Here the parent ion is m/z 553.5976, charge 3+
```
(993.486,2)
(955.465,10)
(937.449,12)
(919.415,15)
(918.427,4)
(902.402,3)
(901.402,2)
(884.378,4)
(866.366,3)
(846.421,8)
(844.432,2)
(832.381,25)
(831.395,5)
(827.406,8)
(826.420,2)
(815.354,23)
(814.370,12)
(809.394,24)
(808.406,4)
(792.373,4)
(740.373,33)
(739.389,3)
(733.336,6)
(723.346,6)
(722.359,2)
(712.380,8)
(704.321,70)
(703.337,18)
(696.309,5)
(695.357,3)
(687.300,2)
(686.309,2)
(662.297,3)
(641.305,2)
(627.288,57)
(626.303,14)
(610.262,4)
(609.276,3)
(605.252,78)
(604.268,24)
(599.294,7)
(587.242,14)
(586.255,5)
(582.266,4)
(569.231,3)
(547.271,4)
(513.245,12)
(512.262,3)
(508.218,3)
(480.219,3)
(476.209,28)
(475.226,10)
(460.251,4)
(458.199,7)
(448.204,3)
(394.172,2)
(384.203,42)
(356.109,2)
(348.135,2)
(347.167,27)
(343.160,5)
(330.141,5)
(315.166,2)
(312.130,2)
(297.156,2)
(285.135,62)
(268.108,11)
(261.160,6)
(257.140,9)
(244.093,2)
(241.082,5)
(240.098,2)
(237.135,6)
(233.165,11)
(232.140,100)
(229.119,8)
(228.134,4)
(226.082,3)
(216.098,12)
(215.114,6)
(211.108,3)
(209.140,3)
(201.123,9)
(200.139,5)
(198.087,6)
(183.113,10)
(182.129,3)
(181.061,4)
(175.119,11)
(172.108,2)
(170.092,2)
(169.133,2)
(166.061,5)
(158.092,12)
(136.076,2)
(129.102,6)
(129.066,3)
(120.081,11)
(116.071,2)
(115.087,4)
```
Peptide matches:
1. FHVQ[Deamidated]NLSQVEQ[Deamidated]DGR - moderate, 80%
2. FHVQN[Deamidated]LSQVEQ[Deamidated]DGR - very weak, 20%
Observed mass: 1657.771 Da
Annotated peaks for the first candidate: 120.081 (F immonium) | 158.092 (y1-NH3) | 175.119 (y1) | 183.113 (internal-LS-H2O) | 198.087 (internal-SQ-H2O) | 200.139 (internal-NL-CO) | 201.123 (internal-LS) | 209.140 (internal-HV-CO) | 215.114 (y2-NH3) | 216.098 (internal-SQ) | 228.134 (internal-NL) | 229.119 (internal-VQ[Deamidated]) | 232.140 (y2) | 237.135 (internal-HV) | 244.093 (internal-Q[Deamidated]N) | 257.140 (a2) | 285.135 (b2) | 297.156 (internal-NLS-H2O) | 315.166 (internal-NLS) | 330.141 (y3-NH3) | 343.160 (internal-VQ[Deamidated]N) | 347.167 (y3) | 384.203 (b3) | 458.199 (y4-H2O) | 476.209 (y4) | 480.219 (internal-HVQ[Deamidated]N) | 513.245 (b4) | 587.242 (y5-H2O) | 599.294 (a5) | 605.252 (y5) | 609.276 (b5-H2O) | 610.262 (b5-NH3) | 627.288 (b5) | 686.309 (y6-H2O) | 687.300 (y6-NH3) | 704.321 (y6) | 712.380 (a6) | 722.359 (b6-H2O) | 723.346 (b6-NH3) | 740.373 (b6) | 809.394 (b7-H2O) | 814.370 (y7-H2O) | 815.354 (y7-NH3) | 827.406 (b7) | 832.381 (y7) | 901.402 (y8-H2O) | 919.415 (y8) | 937.449 (b8-H2O) | 955.465 (b8)

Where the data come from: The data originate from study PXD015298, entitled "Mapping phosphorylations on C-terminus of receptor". Recorded for this sample: organism: Spodoptera frugiperda; extract: in-gel tryptic digest. The sample was digested using trypsin. Measured on Q Exactive HF. The peak lists were processed by MaxQuant, which moves fragments of known charge to their 1+ m/z.